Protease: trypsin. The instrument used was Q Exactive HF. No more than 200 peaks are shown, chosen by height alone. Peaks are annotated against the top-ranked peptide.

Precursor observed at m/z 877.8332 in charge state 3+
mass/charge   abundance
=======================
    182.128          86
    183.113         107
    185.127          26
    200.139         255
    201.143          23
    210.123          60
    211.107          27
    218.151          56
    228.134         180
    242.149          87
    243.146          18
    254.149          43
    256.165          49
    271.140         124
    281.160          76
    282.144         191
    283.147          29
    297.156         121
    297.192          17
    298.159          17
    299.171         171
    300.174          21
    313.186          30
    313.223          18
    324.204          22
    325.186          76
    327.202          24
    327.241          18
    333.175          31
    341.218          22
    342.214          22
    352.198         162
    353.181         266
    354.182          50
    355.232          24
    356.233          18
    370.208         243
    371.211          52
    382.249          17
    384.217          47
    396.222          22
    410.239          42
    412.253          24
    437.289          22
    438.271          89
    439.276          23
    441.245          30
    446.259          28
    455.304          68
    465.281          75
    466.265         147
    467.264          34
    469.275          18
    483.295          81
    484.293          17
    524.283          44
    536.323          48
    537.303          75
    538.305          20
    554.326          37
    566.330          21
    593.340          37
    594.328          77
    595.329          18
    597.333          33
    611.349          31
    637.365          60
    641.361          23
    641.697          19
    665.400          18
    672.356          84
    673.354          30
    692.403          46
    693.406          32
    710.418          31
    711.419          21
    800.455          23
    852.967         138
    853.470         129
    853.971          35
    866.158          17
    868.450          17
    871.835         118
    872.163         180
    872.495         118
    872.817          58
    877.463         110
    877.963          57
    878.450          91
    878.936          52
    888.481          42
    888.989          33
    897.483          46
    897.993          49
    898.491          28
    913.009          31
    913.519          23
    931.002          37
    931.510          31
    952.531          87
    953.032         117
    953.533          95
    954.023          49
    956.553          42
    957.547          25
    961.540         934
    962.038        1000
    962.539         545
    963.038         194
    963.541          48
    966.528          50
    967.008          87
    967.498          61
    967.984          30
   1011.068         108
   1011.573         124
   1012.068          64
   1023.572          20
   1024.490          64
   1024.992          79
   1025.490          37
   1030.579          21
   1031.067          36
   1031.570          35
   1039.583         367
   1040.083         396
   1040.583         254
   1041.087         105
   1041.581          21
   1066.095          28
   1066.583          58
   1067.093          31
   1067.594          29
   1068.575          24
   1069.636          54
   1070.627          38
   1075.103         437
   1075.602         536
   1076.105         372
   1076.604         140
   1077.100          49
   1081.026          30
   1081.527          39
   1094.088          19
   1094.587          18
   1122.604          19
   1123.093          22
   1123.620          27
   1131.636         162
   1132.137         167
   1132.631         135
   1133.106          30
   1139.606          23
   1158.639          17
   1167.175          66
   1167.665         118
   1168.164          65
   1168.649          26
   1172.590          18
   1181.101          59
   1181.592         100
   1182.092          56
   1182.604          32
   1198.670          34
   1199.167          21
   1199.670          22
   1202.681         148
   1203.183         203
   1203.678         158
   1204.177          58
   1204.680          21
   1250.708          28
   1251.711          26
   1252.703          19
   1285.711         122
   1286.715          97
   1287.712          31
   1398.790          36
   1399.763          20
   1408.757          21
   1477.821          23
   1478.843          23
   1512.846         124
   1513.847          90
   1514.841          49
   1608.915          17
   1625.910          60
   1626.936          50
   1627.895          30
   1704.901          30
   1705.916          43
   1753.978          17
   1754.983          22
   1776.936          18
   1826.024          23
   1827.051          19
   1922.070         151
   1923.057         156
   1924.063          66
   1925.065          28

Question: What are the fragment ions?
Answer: {"185.127": "internal-AI", "200.139": "a(2)", "201.143": "a(2) 13C", "210.123": "b(2)-H2O", "211.107": "b(2)-NH3", "218.151": "y(2)", "228.134": "b(2)", "242.149": "internal-QI", "254.149": "internal-GVP", "256.165": "internal-AAI", "281.160": "b(3)-H2O", "282.144": "b(3)-NH3", "283.147": "b(3)-NH3 13C", "297.156": "internal-PAQ", "298.159": "internal-PAQ 13C", "299.171": "b(3)", "300.174": "b(3) 13C", "313.186": "internal-AQI", "325.186": "internal-AGVP", "327.202": "internal-AAIA", "333.175": "y(3)", "341.218": "internal-INI", "342.214": "a(4)", "352.198": "b(4)-H2O", "353.181": "b(4)-NH3", "354.182": "b(4)-NH3 13C", "355.232": "internal-VAAI", "370.208": "b(4)", "371.211": "b(4) 13C", "396.222": "internal-VPAQ", "410.239": "internal-PAQI", "446.259": "y(4)", "465.281": "b(5)-H2O", "466.265": "b(5)-NH3", "467.264": "b(5)-NH3 13C", "469.275": "internal-QINI", "483.295": "b(5)", "484.293": "b(5) 13C", "524.283": "internal-PAQIN", "536.323": "b(6)-H2O", "537.303": "b(6)-NH3", "538.305": "b(6)-NH3 13C", "554.326": "b(6)", "593.340": "b(7)-H2O", "594.328": "b(7)-NH3", "595.329": "b(7)-NH3 13C", "611.349": "b(7)", "637.365": "internal-PAQINI", "672.356": "y(6)", "673.354": "y(6) 13C", "692.403": "b(8)-H2O", "693.406": "b(8)-H2O 13C", "710.418": "b(8)", "711.419": "b(8) 13C", "800.455": "y(7)", "871.835": "prec-H2O 3+", "872.163": "prec-H2O 3+ 13C", "872.495": "prec-H2O 3+ 13C2", "913.009": "y(16) 2+", "952.531": "y(17)-H2O 2+", "953.032": "y(17)-NH3 2+", "953.533": "y(17)-NH3 2+ 13C", "956.553": "y(8)", "961.540": "y(17) 2+", "962.038": "y(17) 2+ 13C", "962.539": "y(17) 2+ 13C2", "963.038": "y(17) 2+ 13C3", "1011.068": "y(18) 2+", "1011.573": "y(18) 2+ 13C", "1012.068": "y(18) 2+ 13C2", "1030.579": "y(19)-H2O 2+", "1031.067": "y(19)-NH3 2+", "1031.570": "y(19)-NH3 2+ 13C", "1039.583": "y(19) 2+", "1040.083": "y(19) 2+ 13C", "1040.583": "y(19) 2+ 13C2", "1041.087": "y(19) 2+ 13C3", "1066.095": "y(20)-H2O 2+", "1066.583": "y(20)-NH3 2+", "1067.093": "y(20)-NH3 2+ 13C", "1067.594": "y(20)-NH3 2+ 13C2", "1069.636": "y(9)", "1075.103": "y(20) 2+", "1075.602": "y(20) 2+ 13C", "1076.105": "y(20) 2+ 13C2", "1076.604": "y(20) 2+ 13C3", "1131.636": "y(21) 2+", "1132.137": "y(21) 2+ 13C", "1132.631": "y(21) 2+ 13C2", "1158.639": "y(22)-NH3 2+", "1167.175": "y(22) 2+", "1198.670": "y(10)", "1199.670": "y(10) 13C", "1202.681": "y(23) 2+", "1203.183": "y(23) 2+ 13C", "1203.678": "y(23) 2+ 13C2", "1204.177": "y(23) 2+ 13C3", "1285.711": "y(11)", "1286.715": "y(11) 13C", "1287.712": "y(11) 13C2", "1398.790": "y(12)", "1512.846": "y(13)", "1513.847": "y(13) 13C", "1514.841": "y(13) 13C2", "1608.915": "y(14)-NH3", "1625.910": "y(14)", "1753.978": "y(15)", "1754.983": "y(15) 13C", "1922.070": "y(17)", "1923.057": "y(17) 13C", "1924.063": "y(17) 13C2", "1925.065": "y(17) 13C3"}

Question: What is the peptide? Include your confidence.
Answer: QVAAIAGVPAQINISEIRKPELDAK
Assignment confidence: 99%

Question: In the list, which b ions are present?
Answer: b2, b3, b4, b5, b6, b7 and b8.

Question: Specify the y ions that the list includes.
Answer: y2, y3, y4, y6, y7, y8, y9, y10, y11, y12, y13, y14, y15, y16, y17, y18, y19, y20, y21, y22 and y23.

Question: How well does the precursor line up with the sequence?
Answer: Calculated m/z: 877.8325; error: +0.8 ppm.